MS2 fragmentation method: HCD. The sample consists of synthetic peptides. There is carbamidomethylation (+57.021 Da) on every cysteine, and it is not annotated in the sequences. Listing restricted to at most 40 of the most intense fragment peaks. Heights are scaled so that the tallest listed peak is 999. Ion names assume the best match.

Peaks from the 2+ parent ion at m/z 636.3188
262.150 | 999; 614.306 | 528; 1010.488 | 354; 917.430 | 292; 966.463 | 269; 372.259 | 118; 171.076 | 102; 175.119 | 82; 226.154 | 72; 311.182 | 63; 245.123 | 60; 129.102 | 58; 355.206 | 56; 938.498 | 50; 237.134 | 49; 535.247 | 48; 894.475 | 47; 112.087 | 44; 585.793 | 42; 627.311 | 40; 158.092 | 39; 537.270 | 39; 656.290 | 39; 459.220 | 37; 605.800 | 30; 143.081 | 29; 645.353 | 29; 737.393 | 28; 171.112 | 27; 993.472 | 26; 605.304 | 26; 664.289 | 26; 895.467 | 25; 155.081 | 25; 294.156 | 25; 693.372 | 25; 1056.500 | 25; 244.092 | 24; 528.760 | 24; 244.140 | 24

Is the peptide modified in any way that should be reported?
None.

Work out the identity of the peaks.
175.119 -> y1; 262.150 -> y2; 535.247 -> y5; 664.289 -> y6; 917.430 -> y9; 459.220 -> y9^2; 537.270 -> y10^2; 585.793 -> y11^2; 355.206 -> b3; 737.393 -> b7; 895.467 -> b9; 1010.488 -> b10; 158.092 -> y1-NH3; 244.140 -> y2-H2O; 245.123 -> y2-NH3; 1056.500 -> y10-NH3; 528.760 -> y10-NH3^2; 171.112 -> a2; 627.311 -> prec-H2O^2; 155.081 -> internal PG; 311.182 -> internal RPG; 112.087 -> Imm-R-NH3

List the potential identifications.
TPRPGVESADSR
Chance of being right: 99%

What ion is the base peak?
m/z 262.150 = y2; the last 2 residues (SR), charge 1+.

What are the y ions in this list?
y1, y2, y5, y6, y9, y10 and y11.

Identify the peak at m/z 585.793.
Identity of m/z 585.793: y11^2 - the last 11 residues (PRPGVESADSR), charge 2+.